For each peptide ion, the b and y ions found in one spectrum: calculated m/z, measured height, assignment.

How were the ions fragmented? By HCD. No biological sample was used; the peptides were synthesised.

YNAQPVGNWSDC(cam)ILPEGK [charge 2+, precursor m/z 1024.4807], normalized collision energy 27
147.113 2 y1
204.134 10 y2
278.114 46 b2
349.151 37 b3
430.230 94 y4
477.209 22 b4
543.314 19 y5
673.330 8 b6
786.380 47 y14^2
816.428 9 y7
850.409 9 y15^2
1018.487 13 y9
1204.567 7 y10
1318.610 6 y11
1375.631 25 y12
1474.699 5 y13
1571.752 100 y14
1618.732 9 b14

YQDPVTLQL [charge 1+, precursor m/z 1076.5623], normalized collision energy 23
407.156 9 b3
474.292 6 y4
603.277 25 b5
670.413 47 y6
704.325 24 b6
785.440 21 y7
817.409 100 b7
945.468 58 b8

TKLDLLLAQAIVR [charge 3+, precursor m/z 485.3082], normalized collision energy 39
175.119 51 y1
194.139 2 y3^2
229.634 1 b4^2
230.150 14 b2
274.187 29 y2
343.234 10 b3
387.271 44 y3
442.290 2 y8^2
458.309 100 y4
571.345 48 b5
586.367 83 y5
657.404 93 y6
684.429 53 b6
770.488 28 y7
797.513 12 b7
868.550 3 b8

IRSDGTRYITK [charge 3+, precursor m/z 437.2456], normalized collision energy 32
147.113 56 y1
248.160 28 y2
270.192 6 b2
391.232 3 y6^2
393.714 100 b7^2
419.743 17 y7^2
472.251 50 b4
475.246 80 b8^2
520.772 5 y9^2
524.308 5 y4
529.273 11 b5
531.788 62 b9^2
582.312 51 b10^2
630.321 4 b6
680.409 5 y5

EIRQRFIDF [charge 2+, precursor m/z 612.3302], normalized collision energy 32
166.086 9 y1
243.134 2 b2
281.113 13 y2
342.201 8 b5^2
399.235 2 b3
415.735 5 b6^2
472.277 7 b7^2
491.267 2 y7^2
529.791 100 b8^2
547.809 54 y8^2
697.367 2 y5
825.425 6 y6

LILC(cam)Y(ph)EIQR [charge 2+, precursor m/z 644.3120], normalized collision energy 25
175.119 5 y1
227.175 39 b2
303.178 4 y2
340.259 8 b3
416.262 2 y3
474.686 14 y6^2
500.290 1 b4
531.228 100 y7^2
545.304 4 y4
587.770 8 y8^2
788.334 21 y5
872.362 2 b6
948.365 40 y6
1061.449 66 y7
1174.533 2 y8

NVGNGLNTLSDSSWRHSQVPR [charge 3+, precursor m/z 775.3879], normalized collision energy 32
175.119 8 y1
186.124 64 y3^2
214.119 22 b2
271.140 6 b3
272.172 6 y2
620.321 34 y10^2
669.331 3 b7
677.834 6 y11^2
721.350 23 y12^2
723.390 6 y6
770.379 3 b8
777.892 16 y13^2
828.416 21 y14^2
885.438 47 y15^2
941.980 11 y16^2
970.495 26 b10
1027.512 19 y18^2
1056.022 100 y19^2
1105.557 2 y20^2
1239.634 2 y10

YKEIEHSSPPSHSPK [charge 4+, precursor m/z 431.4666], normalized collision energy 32
147.113 26 y1
234.632 22 y4^2
244.166 63 y2
292.166 19 b2
326.674 13 y6^2
331.198 59 y3
354.177 14 y10^3
375.201 100 y7^2
397.191 13 y11^3
400.701 15 b6^2
418.717 9 y8^2
419.203 7 b11^3
421.208 14 b3
434.886 5 y12^3
444.217 10 b7^2
462.233 5 y9^2
464.890 3 b12^3
468.257 23 y4
477.900 7 y13^3
487.733 36 b8^2
493.900 4 b13^3
520.599 10 y14^3
526.251 3 b14^3
530.762 16 y10^2
534.292 4 b4
536.259 19 b9^2
555.289 33 y5
584.785 3 b10^2
595.283 7 y11^2
628.301 10 b11^2
651.826 4 y12^2
652.341 92 y6
663.335 5 b5
716.347 6 y13^2
740.347 1 b13^2
749.394 51 y7
800.394 4 b6
836.426 10 y8
887.426 2 b7
923.458 9 y9
974.458 6 b8

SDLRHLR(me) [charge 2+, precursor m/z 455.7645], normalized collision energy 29
189.135 6 y1
354.735 100 y5^2
439.278 5 y3
472.251 2 b4
609.310 2 b5
722.394 3 b6